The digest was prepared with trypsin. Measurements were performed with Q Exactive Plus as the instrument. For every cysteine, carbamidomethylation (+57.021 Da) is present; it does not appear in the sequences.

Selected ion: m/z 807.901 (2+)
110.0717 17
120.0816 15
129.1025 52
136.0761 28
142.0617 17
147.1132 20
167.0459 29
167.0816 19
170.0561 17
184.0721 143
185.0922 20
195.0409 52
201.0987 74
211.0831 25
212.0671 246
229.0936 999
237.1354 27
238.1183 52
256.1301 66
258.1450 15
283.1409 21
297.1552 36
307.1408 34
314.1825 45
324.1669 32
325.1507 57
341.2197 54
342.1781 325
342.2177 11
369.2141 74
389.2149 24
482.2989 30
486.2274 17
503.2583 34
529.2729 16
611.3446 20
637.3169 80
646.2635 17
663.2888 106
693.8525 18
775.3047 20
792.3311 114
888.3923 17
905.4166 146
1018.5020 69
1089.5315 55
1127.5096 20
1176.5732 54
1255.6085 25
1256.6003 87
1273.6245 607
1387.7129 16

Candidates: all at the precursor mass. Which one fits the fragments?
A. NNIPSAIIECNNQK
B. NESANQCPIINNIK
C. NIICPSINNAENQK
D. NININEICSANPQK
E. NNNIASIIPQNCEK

NNIPSAIIECNNQK, listed as A. Series b and y, matched ions: 14 for A, 2 for B, 3 for C, 4 for D and 3 for E.

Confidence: confident
Peaks accounted for: 229.0936 is b2+ | 1273.6245 is y11+ | 342.1781 is b3+ | 212.0671 is b2-NH3+ | 905.4166 is y7+ | 792.3311 is y6+ | 663.2888 is y5+ | 1256.6003 is y11-NH3+ | 637.3169 is y11++ | 369.2141 is internal-IPSA | 201.0987 is a2+ | 1018.5020 is y8+ | 256.1301 is internal-PSA | 325.1507 is b3-NH3+ | 1089.5315 is y9+ | 1176.5732 is y10+ | 238.1183 is internal-PSA-H2O | 129.1025 is y1-H2O+ | 314.1825 is a3+ | 503.2583 is y4+ | 324.1669 is b3-H2O+ | 482.2989 is internal-PSAII | 211.0831 is b2-H2O+ | 1255.6085 is y11-H2O+ | 389.2149 is y3+ | 185.0922 is internal-PS | 775.3047 is y6-NH3+ | 611.3446 is internal-PSAIIE | 147.1132 is y1+ | 167.0816 is internal-PS-H2O | 693.8525 is y12++ | 486.2274 is y4-NH3+ | 888.3923 is y7-NH3+ | 646.2635 is y5-NH3+ | 258.1450 is y2-NH3+